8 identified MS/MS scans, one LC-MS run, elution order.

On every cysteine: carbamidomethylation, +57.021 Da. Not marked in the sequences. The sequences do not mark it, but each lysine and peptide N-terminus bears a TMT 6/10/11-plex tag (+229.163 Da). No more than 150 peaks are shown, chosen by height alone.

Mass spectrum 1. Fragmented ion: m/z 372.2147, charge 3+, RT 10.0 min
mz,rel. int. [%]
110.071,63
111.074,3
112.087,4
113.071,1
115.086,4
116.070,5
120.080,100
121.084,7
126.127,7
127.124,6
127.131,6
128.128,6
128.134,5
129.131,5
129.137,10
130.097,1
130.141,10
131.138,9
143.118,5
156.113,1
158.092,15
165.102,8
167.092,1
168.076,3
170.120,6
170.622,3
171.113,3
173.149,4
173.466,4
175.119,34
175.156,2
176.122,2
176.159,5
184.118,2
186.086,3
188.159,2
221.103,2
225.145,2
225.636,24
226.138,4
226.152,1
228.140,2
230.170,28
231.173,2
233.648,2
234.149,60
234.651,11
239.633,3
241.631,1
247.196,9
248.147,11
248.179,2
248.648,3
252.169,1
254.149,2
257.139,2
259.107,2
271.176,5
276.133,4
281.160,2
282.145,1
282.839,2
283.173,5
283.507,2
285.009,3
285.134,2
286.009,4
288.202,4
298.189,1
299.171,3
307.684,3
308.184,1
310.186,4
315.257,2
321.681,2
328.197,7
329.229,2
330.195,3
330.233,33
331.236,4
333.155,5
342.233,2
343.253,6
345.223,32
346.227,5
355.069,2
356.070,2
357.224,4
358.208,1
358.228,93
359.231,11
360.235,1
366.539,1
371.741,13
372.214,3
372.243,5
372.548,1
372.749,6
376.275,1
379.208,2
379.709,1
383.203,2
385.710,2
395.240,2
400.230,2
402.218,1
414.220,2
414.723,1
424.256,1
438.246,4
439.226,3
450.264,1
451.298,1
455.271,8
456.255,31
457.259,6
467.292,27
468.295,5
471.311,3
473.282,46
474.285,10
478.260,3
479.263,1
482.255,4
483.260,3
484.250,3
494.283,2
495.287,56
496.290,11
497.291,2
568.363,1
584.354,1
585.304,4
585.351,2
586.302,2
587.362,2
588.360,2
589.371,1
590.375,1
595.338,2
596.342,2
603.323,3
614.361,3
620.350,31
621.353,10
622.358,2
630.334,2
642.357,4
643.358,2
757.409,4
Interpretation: QHFQGLR
Reliability: secure, 99%
Cleavages seen: 6 of 6; Protein's organism: Chaetomium thermophilum
Fragment ions: imm H (110.071), imm H+i (111.074), imm R-17 (112.087), imm F (120.080), imm F+i (121.084), reporter (126.127), reporter (127.124), reporter (127.131), reporter (128.128), reporter (128.134), reporter (129.131), reporter (129.137), reporter (130.141), reporter (131.138), int. GL-28 (143.118), y1-17 (158.092), int. GL (171.113), y1 (175.119), y1+i (176.122), int. QG (186.086), whole tag (230.170), whole tag+i (231.173), b2-17(2+) (239.633), b2(2+) (248.147), b2(2+)+i (248.648), int. HF-28 (257.139), y2-17 (271.176), int. FQ (276.133), int. HF (285.134), y2 (288.202), int. QGL (299.171), b3(2+) (321.681), y3-17 (328.197), a1 (330.233), a1+i (331.236), int. FQG (333.155), y3 (345.223), y3+i (346.227), b1 (358.228), b1+i (359.231), b1+2i (360.235), precursor-17(3+) (366.539), precursor(3+) (372.214), precursor(3+)+i (372.548), y6(2+) (379.208), y6(2+)+i (379.709), b4(2+) (385.710), b5(2+) (414.220), b5(2+)+i (414.723), y4-18 (455.271), y4-17 (456.255), y4-17+i (457.259), a2 (467.292), a2+i (468.295), y4 (473.282), y4+i (474.285), b2-17 (478.260), b2-17+i (479.263), b2 (495.287), b2+i (496.290), b2+2i (497.291), y5-17 (603.323), a3 (614.361), y5 (620.350), y5+i (621.353), y5+2i (622.358), b3 (642.357), b3+i (643.358), y6 (757.409)

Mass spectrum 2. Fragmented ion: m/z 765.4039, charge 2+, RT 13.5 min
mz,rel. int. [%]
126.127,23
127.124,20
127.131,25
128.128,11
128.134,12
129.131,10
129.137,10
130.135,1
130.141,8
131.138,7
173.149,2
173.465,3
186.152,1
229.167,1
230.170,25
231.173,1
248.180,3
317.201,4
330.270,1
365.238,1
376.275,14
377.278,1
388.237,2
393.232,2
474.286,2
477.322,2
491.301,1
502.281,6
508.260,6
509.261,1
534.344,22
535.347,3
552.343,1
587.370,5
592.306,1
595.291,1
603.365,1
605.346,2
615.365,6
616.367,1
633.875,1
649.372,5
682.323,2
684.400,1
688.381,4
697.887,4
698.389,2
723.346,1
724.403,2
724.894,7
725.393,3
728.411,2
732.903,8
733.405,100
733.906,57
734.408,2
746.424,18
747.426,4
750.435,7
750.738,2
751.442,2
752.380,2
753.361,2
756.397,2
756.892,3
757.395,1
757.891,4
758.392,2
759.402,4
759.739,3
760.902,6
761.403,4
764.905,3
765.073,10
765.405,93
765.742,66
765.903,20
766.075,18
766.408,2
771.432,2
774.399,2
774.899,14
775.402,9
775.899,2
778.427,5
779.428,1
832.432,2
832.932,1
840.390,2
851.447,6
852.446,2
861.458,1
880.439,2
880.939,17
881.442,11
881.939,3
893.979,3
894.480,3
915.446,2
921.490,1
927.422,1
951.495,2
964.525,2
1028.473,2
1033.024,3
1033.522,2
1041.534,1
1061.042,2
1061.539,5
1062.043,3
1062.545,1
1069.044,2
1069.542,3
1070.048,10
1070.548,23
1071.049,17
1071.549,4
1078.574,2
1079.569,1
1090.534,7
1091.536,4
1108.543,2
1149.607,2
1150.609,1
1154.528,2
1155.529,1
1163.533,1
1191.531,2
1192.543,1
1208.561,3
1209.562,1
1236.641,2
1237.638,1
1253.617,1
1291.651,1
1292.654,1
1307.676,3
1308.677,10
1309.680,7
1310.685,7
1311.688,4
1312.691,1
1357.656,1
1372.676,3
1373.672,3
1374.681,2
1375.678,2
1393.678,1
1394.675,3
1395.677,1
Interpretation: SANIYM(+15.99)NDK
Reliability: probable, 90%
Cleavages seen: 8 of 8; Protein's organism: Chaetomium thermophilum
Fragment ions: reporter (126.127), reporter (127.124), reporter (127.131), reporter (128.128), reporter (128.134), reporter (129.131), reporter (129.137), reporter (130.135), reporter (130.141), reporter (131.138), whole tag (230.170), whole tag+i (231.173), b1 (317.201), y1 (376.275), y1+i (377.278), b2 (388.237), a3 (474.286), y2 (491.301), b3 (502.281), a4 (587.370), y3 (605.346), b4 (615.365), b4+i (616.367), y4-64 (688.381), precursor-64(2+) (733.405), precursor-64(2+)+i (733.906), precursor-64(2+)+2i (734.408), a5 (750.435), a5+i (751.442), y4 (752.380), precursor-18(2+) (756.397), precursor-17(2+) (756.892), precursor-17(2+)+i (757.395), precursor(2+) (765.405), precursor(2+)+i (765.903), precursor(2+)+2i (766.408), b5 (778.427), b5+i (779.428), y5-64 (851.447), y5-64+i (852.446), b6-64 (861.458), y5 (915.446), y6-64 (964.525), y7-64 (1078.574), y7-64+i (1079.569), b8-64 (1090.534), b8-64+i (1091.536), y8-64 (1149.607), y8-64+i (1150.609), b8 (1154.528), b8+i (1155.529)

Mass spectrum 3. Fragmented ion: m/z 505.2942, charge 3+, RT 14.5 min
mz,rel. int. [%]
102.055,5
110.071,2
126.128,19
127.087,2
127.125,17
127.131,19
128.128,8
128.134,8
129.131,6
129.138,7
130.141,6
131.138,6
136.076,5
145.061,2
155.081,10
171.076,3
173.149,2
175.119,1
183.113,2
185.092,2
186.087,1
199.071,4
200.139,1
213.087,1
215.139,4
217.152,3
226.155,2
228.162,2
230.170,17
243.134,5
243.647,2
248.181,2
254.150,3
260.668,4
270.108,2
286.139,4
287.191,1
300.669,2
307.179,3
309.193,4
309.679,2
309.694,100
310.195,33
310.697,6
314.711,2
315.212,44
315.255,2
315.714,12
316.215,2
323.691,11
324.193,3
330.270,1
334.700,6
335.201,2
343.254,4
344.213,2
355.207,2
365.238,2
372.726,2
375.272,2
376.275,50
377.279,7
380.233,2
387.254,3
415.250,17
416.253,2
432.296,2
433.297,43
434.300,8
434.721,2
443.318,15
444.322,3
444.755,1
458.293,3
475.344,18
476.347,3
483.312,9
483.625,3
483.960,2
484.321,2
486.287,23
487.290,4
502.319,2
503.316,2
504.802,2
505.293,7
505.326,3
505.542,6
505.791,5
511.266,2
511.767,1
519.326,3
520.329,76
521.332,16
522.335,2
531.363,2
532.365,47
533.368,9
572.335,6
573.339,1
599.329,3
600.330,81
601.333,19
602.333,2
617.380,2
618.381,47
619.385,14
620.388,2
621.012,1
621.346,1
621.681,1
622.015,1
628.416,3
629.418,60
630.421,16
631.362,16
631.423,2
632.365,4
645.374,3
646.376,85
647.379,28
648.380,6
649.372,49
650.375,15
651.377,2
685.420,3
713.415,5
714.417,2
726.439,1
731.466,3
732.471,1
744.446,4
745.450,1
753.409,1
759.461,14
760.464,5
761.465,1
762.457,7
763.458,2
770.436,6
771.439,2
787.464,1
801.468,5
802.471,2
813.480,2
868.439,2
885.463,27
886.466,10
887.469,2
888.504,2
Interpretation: GGAANIGDPGVK
Reliability: secure, 99%
Cleavages seen: 11 of 11; Protein's organism: Chaetomium thermophilum
Fragment ions: reporter (126.128), reporter (127.125), reporter (127.131), reporter (128.128), reporter (128.134), reporter (129.131), reporter (129.138), reporter (130.141), reporter (131.138), whole tag (230.170), int. PGV (254.150), int. GDP (270.108), int. IGD (286.139), b1 (287.191), y4(2+) (315.212), y4(2+)+i (315.714), y4(2+)+2i (316.215), b2 (344.213), y5(2+) (372.726), y1 (376.275), y1+i (377.279), a3 (387.254), b3 (415.250), b3+i (416.253), a4 (458.293), y2 (475.344), y2+i (476.347), b4 (486.287), b4+i (487.290), precursor(3+) (505.293), y3 (532.365), y3+i (533.368), a5 (572.335), a5+i (573.339), b5 (600.330), b5+i (601.333), b5+2i (602.333), y4 (629.418), y4+i (630.421), y4+2i (631.423), a6 (685.420), b6 (713.415), b6+i (714.417), y5-18 (726.439), y5 (744.446), y5+i (745.450), b7-17 (753.409), b7 (770.436), b7+i (771.439), y6 (801.468), y6+i (802.471), b8-17 (868.439), b8 (885.463), b8+i (886.466), b8+2i (887.469)

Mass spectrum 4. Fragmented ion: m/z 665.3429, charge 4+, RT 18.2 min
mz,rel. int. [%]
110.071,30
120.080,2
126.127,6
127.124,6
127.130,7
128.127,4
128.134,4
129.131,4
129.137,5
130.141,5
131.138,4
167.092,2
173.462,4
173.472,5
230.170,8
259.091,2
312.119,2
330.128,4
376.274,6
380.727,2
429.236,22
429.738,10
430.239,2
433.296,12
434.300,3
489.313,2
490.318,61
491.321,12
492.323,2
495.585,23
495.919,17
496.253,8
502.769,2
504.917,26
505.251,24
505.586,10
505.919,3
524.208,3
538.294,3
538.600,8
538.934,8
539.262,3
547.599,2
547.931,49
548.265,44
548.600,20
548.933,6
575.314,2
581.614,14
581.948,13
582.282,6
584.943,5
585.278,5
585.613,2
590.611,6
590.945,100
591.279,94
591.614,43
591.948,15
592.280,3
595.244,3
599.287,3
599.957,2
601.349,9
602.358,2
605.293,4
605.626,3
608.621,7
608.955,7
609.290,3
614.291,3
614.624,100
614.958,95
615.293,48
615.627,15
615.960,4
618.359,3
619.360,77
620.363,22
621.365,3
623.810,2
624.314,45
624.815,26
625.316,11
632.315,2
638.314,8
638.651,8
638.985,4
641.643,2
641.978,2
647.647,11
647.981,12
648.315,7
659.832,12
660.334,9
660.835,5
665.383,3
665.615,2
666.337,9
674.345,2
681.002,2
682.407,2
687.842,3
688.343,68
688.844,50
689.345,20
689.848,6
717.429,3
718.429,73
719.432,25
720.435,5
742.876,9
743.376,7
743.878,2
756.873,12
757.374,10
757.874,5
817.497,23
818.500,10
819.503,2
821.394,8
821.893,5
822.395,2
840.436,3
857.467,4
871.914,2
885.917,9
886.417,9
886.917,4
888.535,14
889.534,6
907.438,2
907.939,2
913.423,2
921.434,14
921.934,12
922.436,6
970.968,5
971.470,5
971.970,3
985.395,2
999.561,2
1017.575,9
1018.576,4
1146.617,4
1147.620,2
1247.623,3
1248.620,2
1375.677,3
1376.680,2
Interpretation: RLNEDFAGDAGHEEAVVEGGK
Reliability: secure, 99%
Cleavages seen: 15 of 20; Protein's organism: Chaetomium thermophilum
Fragment ions: imm H (110.071), imm F (120.080), reporter (126.127), reporter (127.124), reporter (127.130), reporter (128.127), reporter (128.134), reporter (129.131), reporter (129.137), reporter (130.141), reporter (131.138), whole tag (230.170), int. EE (259.091), int. EEA-18 (312.119), int. EEA (330.128), y1 (376.274), b5(2+) (429.236), b5(2+)+i (429.738), b5(2+)+2i (430.239), y2 (433.296), y2+i (434.300), y3 (490.318), y3+i (491.321), y3+2i (492.323), b6(2+) (502.769), b12(3+) (504.917), b12(3+)+i (505.251), b12(3+)+2i (505.586), b12(3+)+3i (505.919), b7(2+) (538.294), b13(3+) (547.931), b13(3+)+i (548.265), b13(3+)+2i (548.600), b13(3+)+3i (548.933), b14(3+) (590.945), b14(3+)+i (591.279), b14(3+)+2i (591.614), b14(3+)+3i (591.948), y4-18 (601.349), y4-18+i (602.358), b15(3+) (614.624), b15(3+)+i (614.958), b15(3+)+2i (615.293), b15(3+)+3i (615.627), y4 (619.360), y4+i (620.363), y4+2i (621.365), b9(2+) (624.314), b9(2+)+i (624.815), b9(2+)+2i (625.316), b16(3+) (647.647), b16(3+)+i (647.981), b16(3+)+2i (648.315), b10(2+) (659.832), b10(2+)+i (660.334), b10(2+)+2i (660.835), b11(2+) (688.343), b11(2+)+i (688.844), b11(2+)+2i (689.345), b11(2+)+3i (689.848), y5 (718.429), y5+i (719.432), y5+2i (720.435), b12(2+) (756.873), b12(2+)+i (757.374), b12(2+)+2i (757.874), y6 (817.497), y6+i (818.500), y6+2i (819.503), b13(2+) (821.394), b13(2+)+i (821.893), b13(2+)+2i (822.395), b5-17 (840.436), b5 (857.467), b14(2+) (885.917), b14(2+)+i (886.417), b14(2+)+2i (886.917), y7 (888.535), y7+i (889.534), b15(2+) (921.434), b15(2+)+i (921.934), b15(2+)+2i (922.436), b16(2+) (970.968), b16(2+)+i (971.470), b16(2+)+2i (971.970), y8-18 (999.561), y8 (1017.575), y8+i (1018.576), y9 (1146.617), y9+i (1147.620), b9 (1247.623), b9+i (1248.620), b11 (1375.677), b11+i (1376.680)

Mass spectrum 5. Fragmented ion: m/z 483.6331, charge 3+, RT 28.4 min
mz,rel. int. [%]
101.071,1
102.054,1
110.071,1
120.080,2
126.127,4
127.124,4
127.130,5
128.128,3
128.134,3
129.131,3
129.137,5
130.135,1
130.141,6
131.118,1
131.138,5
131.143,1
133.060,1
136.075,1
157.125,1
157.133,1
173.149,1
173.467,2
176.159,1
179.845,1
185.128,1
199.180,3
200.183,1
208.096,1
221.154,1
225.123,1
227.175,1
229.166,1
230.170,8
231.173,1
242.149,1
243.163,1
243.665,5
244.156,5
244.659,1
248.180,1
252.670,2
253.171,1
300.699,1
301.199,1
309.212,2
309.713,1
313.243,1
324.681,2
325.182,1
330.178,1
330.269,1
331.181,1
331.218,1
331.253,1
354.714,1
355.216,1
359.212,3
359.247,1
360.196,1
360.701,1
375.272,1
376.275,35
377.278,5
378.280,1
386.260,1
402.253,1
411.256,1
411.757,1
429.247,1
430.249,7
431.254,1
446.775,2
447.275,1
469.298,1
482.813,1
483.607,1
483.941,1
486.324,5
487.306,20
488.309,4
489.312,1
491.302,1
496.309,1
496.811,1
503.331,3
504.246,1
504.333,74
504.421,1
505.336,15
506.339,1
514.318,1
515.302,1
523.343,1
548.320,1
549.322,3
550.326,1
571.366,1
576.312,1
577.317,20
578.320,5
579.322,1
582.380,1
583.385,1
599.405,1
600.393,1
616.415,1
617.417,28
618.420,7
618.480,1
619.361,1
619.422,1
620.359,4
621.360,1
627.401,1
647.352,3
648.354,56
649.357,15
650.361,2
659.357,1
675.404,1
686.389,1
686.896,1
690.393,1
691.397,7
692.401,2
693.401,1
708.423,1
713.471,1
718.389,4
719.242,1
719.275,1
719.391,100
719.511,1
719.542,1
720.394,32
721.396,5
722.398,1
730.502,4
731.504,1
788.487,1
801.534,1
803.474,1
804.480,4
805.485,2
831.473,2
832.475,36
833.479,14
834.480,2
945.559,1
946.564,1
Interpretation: EAFAALIQK
Reliability: secure, 99%
Cleavages seen: 8 of 8; Protein's organism: Chaetomium thermophilum
Fragment ions: imm Q (101.071), imm E (102.054), imm F (120.080), reporter (126.127), reporter (127.124), reporter (127.130), reporter (128.128), reporter (128.134), reporter (129.131), reporter (129.137), reporter (130.135), reporter (130.141), reporter (131.138), reporter (131.143), int. AL-28 (157.133), int. AL (185.128), int. LI-28 (199.180), int. LI-28+i (200.183), int. LI (227.175), whole tag (230.170), whole tag+i (231.173), int. IQ (242.149), y2-17(2+) (244.156), y2-17(2+)+i (244.659), y2(2+) (252.670), y2(2+)+i (253.171), y3-17(2+) (300.699), y3-17(2+)+i (301.199), y3(2+) (309.212), y3(2+)+i (309.713), a1 (331.218), b1 (359.212), y1-17 (359.247), y1 (376.275), y1+i (377.278), y1+2i (378.280), a2 (402.253), b2 (430.249), b2+i (431.254), y2-18 (486.324), y2-17 (487.306), y2-17+i (488.309), y2-17+2i (489.312), y2 (504.333), y2+i (505.336), y2+2i (506.339), a3 (549.322), a3+i (550.326), b3 (577.317), b3+i (578.320), b3+2i (579.322), y3-18 (599.405), y3-17 (600.393), y3 (617.417), y3+i (618.420), y3+2i (619.422), a4 (620.359), a4+i (621.360), b4 (648.354), b4+i (649.357), b4+2i (650.361), a5 (691.397), a5+i (692.401), a5+2i (693.401), y4-17 (713.471), b5 (719.391), b5+i (720.394), b5+2i (721.396), b5+3i (722.398), y4 (730.502), y4+i (731.504), y5 (801.534), a6 (804.480), a6+i (805.485), b6 (832.475), b6+i (833.479), b6+2i (834.480), b7 (945.559), b7+i (946.564)

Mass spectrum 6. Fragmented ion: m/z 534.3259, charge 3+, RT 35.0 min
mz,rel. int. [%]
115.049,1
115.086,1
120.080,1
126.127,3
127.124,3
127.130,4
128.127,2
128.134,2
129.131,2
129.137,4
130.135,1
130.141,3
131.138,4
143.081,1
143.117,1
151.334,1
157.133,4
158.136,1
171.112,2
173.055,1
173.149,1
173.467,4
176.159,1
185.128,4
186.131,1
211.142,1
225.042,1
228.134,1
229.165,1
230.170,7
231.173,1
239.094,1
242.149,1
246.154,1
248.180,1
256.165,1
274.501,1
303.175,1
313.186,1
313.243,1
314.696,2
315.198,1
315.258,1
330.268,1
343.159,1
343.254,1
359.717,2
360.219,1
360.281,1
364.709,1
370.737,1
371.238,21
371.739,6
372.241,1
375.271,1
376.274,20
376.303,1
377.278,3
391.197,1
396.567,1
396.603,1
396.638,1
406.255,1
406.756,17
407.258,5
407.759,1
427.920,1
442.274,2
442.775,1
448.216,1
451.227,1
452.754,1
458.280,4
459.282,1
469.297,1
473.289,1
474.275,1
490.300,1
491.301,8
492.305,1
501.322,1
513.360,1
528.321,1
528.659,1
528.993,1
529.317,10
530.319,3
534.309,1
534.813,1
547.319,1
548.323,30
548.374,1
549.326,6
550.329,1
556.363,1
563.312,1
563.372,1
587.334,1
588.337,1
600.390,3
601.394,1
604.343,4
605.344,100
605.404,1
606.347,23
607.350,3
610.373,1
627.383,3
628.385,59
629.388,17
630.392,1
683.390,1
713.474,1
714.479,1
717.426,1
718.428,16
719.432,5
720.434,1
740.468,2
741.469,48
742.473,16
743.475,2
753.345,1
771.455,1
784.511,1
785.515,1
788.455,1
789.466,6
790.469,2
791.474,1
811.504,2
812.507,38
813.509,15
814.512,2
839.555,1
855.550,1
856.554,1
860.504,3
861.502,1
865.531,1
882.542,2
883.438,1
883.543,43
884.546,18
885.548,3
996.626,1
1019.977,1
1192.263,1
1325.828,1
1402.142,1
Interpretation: LDAVLAALGGDK
Reliability: secure, 99%
Cleavages seen: 11 of 11; Protein's organism: Chaetomium thermophilum
Fragment ions: int. GG (115.049), int. AA-28 (115.086), reporter (126.127), reporter (127.124), reporter (127.130), reporter (128.127), reporter (128.134), reporter (129.131), reporter (129.137), reporter (130.135), reporter (130.141), reporter (131.138), int. AA (143.081), int. AV-28 (143.117), int. LA-28 (157.133), int. LA-28+i (158.136), int. AV (171.112), int. GD (173.055), int. LA (185.128), int. LA+i (186.131), int. LGG (228.134), whole tag (230.170), whole tag+i (231.173), int. ALG (242.149), y2(2+) (246.154), int. LAA (256.165), y4(2+) (303.175), int. AALG (313.186), a1 (315.258), int. LGGD (343.159), b1 (343.254), y5(2+) (359.717), y5(2+)+i (360.219), y1 (376.274), y1+i (377.278), b2 (458.280), b2+i (459.282), y2-18 (473.289), y2-17 (474.275), y2 (491.301), y2+i (492.305), a3 (501.322), precursor-18(3+) (528.321), precursor-18(3+)+i (528.659), precursor-18(3+)+2i (528.993), b3 (529.317), b3+i (530.319), y3 (548.323), y3+i (549.326), y3+2i (550.329), y4-18 (587.334), y4-18+i (588.337), a4 (600.390), a4+i (601.394), y4 (605.344), y4+i (606.347), y4+2i (607.350), b4-18 (610.373), b4 (628.385), b4+i (629.388), b4+2i (630.392), a5 (713.474), a5+i (714.479), y5 (718.428), y5+i (719.432), y5+2i (720.434), b5 (741.469), b5+i (742.473), b5+2i (743.475), y6-18 (771.455), a6 (784.511), a6+i (785.515), y6 (789.466), y6+i (790.469), y6+2i (791.474), b6 (812.507), b6+i (813.509), b6+2i (814.512), a7 (855.550), a7+i (856.554), y7 (860.504), y7+i (861.502), b7-18 (865.531), b7 (883.543), b7+i (884.546), b7+2i (885.548), b8 (996.626)

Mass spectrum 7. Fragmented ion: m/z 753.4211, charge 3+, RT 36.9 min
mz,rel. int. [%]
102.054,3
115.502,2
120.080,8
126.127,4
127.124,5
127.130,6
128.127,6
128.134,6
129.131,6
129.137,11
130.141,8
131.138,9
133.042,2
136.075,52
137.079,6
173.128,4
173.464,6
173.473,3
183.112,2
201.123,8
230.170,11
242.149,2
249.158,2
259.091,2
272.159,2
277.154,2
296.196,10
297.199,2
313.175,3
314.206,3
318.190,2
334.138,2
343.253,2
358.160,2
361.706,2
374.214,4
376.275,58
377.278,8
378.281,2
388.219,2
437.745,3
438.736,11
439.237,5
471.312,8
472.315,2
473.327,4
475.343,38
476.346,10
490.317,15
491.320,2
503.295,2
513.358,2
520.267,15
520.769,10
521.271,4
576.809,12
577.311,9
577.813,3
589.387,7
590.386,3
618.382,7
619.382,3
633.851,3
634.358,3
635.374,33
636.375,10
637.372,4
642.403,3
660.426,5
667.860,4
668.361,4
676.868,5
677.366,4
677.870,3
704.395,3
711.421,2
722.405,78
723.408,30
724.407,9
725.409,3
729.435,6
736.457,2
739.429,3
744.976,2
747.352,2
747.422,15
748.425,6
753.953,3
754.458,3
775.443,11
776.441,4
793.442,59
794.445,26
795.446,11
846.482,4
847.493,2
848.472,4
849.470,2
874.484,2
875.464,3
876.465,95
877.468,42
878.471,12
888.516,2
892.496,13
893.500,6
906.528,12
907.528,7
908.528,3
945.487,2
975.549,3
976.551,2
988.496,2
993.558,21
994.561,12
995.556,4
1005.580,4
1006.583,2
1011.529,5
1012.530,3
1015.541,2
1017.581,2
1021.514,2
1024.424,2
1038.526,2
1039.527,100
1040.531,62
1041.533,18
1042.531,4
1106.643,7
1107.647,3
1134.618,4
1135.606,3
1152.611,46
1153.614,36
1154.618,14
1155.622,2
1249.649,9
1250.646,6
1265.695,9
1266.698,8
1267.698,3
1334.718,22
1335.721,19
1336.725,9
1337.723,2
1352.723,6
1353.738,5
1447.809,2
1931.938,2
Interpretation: LQFEEYLLSLASCVK
Reliability: secure, 99%
Cleavages seen: 14 of 14; Protein's organism: Chaetomium thermophilum
Fragment ions: imm E (102.054), imm F (120.080), reporter (126.127), reporter (127.124), reporter (127.130), reporter (128.127), reporter (128.134), reporter (129.131), reporter (129.137), reporter (130.141), reporter (131.138), imm C(cam) (133.042), imm Y (136.075), imm Y+i (137.079), int. LS-28 (173.128), int. LS-18 (183.112), int. LS (201.123), whole tag (230.170), int. YL-28 (249.158), int. EE (259.091), int. SLA (272.159), int. YL (277.154), int. LLS-18 (296.196), int. LLS-18+i (297.199), int. LLS (314.206), y3(2+) (318.190), b1 (343.253), y4(2+) (361.706), y1 (376.275), y1+i (377.278), y1+2i (378.281), y5-18(2+) (388.219), b2 (471.312), b2+i (472.315), y2 (475.343), y2+i (476.346), b3 (618.382), b3+i (619.382), y3 (635.374), y3+i (636.375), y4-18 (704.395), y4 (722.405), y4+i (723.408), y4+2i (724.407), y4+3i (725.409), b4 (747.422), b4+i (748.425), y5 (793.442), y5+i (794.445), y5+2i (795.446), a5 (848.472), a5+i (849.470), b5 (876.465), b5+i (877.468), b5+2i (878.471), y6-18 (888.516), y6 (906.528), y6+i (907.528), y6+2i (908.528), y7-18 (975.549), y7-18+i (976.551), y7 (993.558), y7+i (994.561), y7+2i (995.556), a6 (1011.529), a6+i (1012.530), b6-18 (1021.514), b6 (1039.527), b6+i (1040.531), b6+2i (1041.533), b6+3i (1042.531), y8 (1106.643), y8+i (1107.647), b7 (1152.611), b7+i (1153.614), b7+2i (1154.618), b7+3i (1155.622), b8 (1265.695), b8+i (1266.698), b8+2i (1267.698), b9-18 (1334.718), b9-18+i (1335.721), b9-18+2i (1336.725), b9-18+3i (1337.723), b9 (1352.723), b9+i (1353.738), b10-18 (1447.809)

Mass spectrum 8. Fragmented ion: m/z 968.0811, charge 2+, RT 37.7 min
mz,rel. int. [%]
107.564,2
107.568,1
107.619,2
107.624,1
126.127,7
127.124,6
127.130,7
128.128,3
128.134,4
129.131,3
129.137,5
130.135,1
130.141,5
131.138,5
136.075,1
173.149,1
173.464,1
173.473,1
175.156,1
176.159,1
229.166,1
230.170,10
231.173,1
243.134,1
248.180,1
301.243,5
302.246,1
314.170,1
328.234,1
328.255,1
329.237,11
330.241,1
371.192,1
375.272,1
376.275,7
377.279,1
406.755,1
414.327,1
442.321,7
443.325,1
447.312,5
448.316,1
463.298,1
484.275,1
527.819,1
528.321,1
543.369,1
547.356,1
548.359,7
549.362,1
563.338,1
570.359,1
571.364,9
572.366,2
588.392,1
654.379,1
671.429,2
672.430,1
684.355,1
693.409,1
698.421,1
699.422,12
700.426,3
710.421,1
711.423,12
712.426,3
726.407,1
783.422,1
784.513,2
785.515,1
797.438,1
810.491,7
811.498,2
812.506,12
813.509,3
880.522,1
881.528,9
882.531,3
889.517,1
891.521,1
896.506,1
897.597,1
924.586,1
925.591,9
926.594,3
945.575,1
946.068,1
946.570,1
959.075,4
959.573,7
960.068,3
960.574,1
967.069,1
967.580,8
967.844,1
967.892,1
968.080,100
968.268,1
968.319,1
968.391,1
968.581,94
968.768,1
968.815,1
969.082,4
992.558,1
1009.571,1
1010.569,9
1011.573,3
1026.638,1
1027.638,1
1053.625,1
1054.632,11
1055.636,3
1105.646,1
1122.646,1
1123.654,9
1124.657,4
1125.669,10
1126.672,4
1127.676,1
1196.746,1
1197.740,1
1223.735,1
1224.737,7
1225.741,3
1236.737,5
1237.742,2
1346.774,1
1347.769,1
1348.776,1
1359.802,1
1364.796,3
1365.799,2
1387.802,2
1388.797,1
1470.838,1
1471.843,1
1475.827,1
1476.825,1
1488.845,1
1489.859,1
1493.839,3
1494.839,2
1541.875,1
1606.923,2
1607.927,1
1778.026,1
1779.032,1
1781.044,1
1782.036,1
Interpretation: VIEQLLEAVYTAK
Reliability: secure, 99%
Cleavages seen: 12 of 12; Protein's organism: Chaetomium thermophilum
Fragment ions: reporter (126.127), reporter (127.124), reporter (127.130), reporter (128.128), reporter (128.134), reporter (129.131), reporter (129.137), reporter (130.135), reporter (130.141), reporter (131.138), imm Y (136.075), whole tag (230.170), whole tag+i (231.173), int. IE (243.134), a1 (301.243), a1+i (302.246), int. LEA (314.170), b1 (329.237), b1+i (330.241), int. IEQ (371.192), y1 (376.275), y1+i (377.279), a2 (414.327), b2 (442.321), b2+i (443.325), y2 (447.312), y2+i (448.316), int. IEQL (484.275), a3 (543.369), y3 (548.359), y3+i (549.362), b3 (571.364), b3+i (572.366), a4 (671.429), a4+i (672.430), y4-18 (693.409), b4 (699.422), b4+i (700.426), y4 (711.423), y4+i (712.426), a5 (784.513), a5+i (785.515), y5 (810.491), y5+i (811.498), b5 (812.506), b5+i (813.509), y6 (881.528), y6+i (882.531), a6 (897.597), b6 (925.591), b6+i (926.594), precursor-18(2+) (959.075), precursor-17(2+) (959.573), precursor-17(2+)+i (960.068), precursor-17(2+)+2i (960.574), precursor(2+) (968.080), y7-18 (992.558), y7 (1010.569), y7+i (1011.573), a7 (1026.638), a7+i (1027.638), b7 (1054.632), b7+i (1055.636), y8-18 (1105.646), y8 (1123.654), y8+i (1124.657), b8 (1125.669), b8+i (1126.672), b8+2i (1127.676), a9 (1196.746), a9+i (1197.740), b9 (1224.737), b9+i (1225.741), y9 (1236.737), y9+i (1237.742), y10-18 (1346.774), y10-17 (1347.769), y10-17+i (1348.776), a10 (1359.802), y10 (1364.796), y10+i (1365.799), b10 (1387.802), b10+i (1388.797), b11-18 (1470.838), b11-18+i (1471.843), y11-18 (1475.827), y11-18+i (1476.825), b11 (1488.845), b11+i (1489.859), y11 (1493.839), y11+i (1494.839), b12-18 (1541.875), y12 (1606.923), y12+i (1607.927)

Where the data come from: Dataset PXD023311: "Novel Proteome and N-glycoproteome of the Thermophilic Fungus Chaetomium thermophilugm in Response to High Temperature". The sample under study is from Thermochaetoides thermophila. The study asks how the thermophilic fungus Chaetomium thermophilum adapts to high temperature. Mycelia grown for 3 days at the minimum, optimum and maximum growth temperatures (30, 50 and 55 °C) were compared by TMT-labelled quantitative proteomics and HILIC-enriched N-glycoproteomics. Sample conditions: strain: CGMCC 3.17990; material: mycelium; medium: CCM medium; time: 3 days growth; temperature: 30, 50 and 55 °C mixed in one TMT set; fraction: 1. Digestion protease: trypsin. Mass spectrometer Q Exactive Plus, fragmentation HCD.